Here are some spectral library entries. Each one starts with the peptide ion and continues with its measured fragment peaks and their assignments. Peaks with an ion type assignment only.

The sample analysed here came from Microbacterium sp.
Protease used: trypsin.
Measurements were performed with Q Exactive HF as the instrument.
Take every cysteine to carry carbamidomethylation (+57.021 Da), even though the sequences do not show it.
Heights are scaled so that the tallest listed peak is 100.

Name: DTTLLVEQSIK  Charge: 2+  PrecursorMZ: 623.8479
{86.097, 14} immonium L/I
{173.128, 35} int(SI-28)
{187.145, 41} int(TL-28)
{189.087, 14} a2
{199.072, 29} b2-18
{201.123, 26} int(SI)
{215.139, 12} int(TL)
{217.082, 11} b2
{300.118, 88} b3-18
{318.129, 14} b3
{347.225, 10} y3
{413.202, 33} b4-18
{458.254, 10} y4-17
{475.283, 15} y4
{604.332, 50} y5
{703.396, 100} y6
{816.484, 84} y7
{929.570, 32} y8
{1030.597, 11} y9
Confidence: high

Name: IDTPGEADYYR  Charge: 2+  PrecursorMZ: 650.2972
{155.082, 9} int(PG)
{175.118, 7} y1
{201.123, 24} a2
{217.081, 8} int(DT)
{229.118, 72} b2
{284.124, 6} int(PGE)
{330.166, 9} b3
{485.715, 20} y8^2
{501.241, 36} y3
{616.274, 8} y4
{687.310, 37} y5
{816.354, 26} y6
{873.370, 71} y7
{970.426, 100} y8
{1071.471, 10} y9
{1186.502, 7} y10
Confidence: high